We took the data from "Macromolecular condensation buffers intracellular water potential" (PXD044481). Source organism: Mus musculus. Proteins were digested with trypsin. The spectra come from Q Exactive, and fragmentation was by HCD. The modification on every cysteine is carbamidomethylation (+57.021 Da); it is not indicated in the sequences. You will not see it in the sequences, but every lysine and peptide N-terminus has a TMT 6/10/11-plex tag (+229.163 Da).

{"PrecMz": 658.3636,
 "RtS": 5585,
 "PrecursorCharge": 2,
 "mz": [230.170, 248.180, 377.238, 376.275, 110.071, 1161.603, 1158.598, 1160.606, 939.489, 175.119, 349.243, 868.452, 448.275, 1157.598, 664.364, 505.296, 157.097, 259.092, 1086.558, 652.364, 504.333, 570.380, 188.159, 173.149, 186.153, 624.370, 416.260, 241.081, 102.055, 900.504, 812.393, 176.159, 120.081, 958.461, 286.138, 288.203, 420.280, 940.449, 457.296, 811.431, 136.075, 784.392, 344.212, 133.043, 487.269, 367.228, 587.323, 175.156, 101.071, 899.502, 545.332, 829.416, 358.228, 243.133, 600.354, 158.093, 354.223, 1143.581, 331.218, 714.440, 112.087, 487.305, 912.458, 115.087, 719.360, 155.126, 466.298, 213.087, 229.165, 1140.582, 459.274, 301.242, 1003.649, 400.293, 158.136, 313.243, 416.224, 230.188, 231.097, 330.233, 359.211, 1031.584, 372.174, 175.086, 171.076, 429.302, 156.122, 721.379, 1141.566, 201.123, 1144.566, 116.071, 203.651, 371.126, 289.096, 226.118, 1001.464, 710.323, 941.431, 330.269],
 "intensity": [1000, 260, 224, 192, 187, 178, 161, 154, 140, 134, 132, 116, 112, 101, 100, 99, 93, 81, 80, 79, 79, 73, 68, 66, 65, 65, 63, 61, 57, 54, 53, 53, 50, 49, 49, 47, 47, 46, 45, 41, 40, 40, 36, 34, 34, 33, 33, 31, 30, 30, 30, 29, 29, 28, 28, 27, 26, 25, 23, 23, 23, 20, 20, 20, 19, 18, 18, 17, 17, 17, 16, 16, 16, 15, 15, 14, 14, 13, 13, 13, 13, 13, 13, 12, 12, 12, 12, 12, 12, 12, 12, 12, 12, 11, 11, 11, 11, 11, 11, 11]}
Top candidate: FAGFCQK 0.99
Elemental formula: C55[13C]8H96N12[15N]2O14S | Bonds covered: 6 of 6
Labelled peaks: 376.275 [y1 +K]; 504.333 [y2 +Q]; 664.364 [y3 +C]; 811.431 [y4 +F]; 868.452 [y5 +G]; 939.489 [y6 +A]; 377.238 [b1 +F]; 448.275 [b2 +A]; 505.296 [b3 +G]; 652.364 [b4 +F]; 812.393 [b5 +C]; 940.449 [b6 +Q]; 487.305 [y2-NH3]; 349.243 [a1]; 420.280 [a2]; 624.370 [a4]; 912.458 [a6]; 101.071 [immonium Q]; 120.081 [immonium F]; 133.043 [immonium C(cam)]; 230.170 [intact tag]